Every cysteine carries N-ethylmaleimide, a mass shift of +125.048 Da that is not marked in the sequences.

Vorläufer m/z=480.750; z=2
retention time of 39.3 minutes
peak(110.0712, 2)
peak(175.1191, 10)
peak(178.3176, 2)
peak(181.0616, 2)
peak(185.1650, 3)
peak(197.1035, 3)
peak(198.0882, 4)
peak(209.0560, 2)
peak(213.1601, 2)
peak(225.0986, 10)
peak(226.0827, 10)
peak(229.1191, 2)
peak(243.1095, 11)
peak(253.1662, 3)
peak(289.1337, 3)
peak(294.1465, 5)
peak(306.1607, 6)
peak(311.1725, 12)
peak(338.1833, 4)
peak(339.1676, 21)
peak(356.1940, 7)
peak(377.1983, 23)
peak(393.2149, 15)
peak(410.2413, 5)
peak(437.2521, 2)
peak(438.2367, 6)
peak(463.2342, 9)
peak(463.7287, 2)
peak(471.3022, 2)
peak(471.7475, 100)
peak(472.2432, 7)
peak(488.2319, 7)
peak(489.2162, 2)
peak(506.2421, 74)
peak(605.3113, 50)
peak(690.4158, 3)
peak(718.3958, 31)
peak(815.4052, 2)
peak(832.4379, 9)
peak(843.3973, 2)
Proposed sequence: QNLVEAMR
Estimated confidence: very high
Mods: none
Bond coverage: 7 of 7
Neutral mass: 959.485 Da
Order taken from the database: none
Fragment matches: 175.12: y1; 306.16: y2; 377.20: y3; 506.24: y4; 605.31: y5; 718.40: y6; 832.44: y7; 243.11: b2; 356.19: b3; 289.13: y2-NH3; 488.23: y4-H2O; 489.22: y4-NH3; 815.41: y7-NH3; 225.10: b2-H2O; 226.08: b2-NH3; 338.18: b3-H2O; 339.17: b3-NH3; 437.25: b4-H2O; 438.24: b4-NH3; 471.75: precursor-H2O^2; 472.24: precursor-NH3^2; 185.17: internal LV-CO; 213.16: internal LV; 229.12: internal VE

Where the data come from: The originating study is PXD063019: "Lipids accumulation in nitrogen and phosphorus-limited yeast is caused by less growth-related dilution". Organisms in this study: Yarrowia lipolytica and Rhodotorula toruloides. For digestion, trypsin was used. Fragmentation = HCD.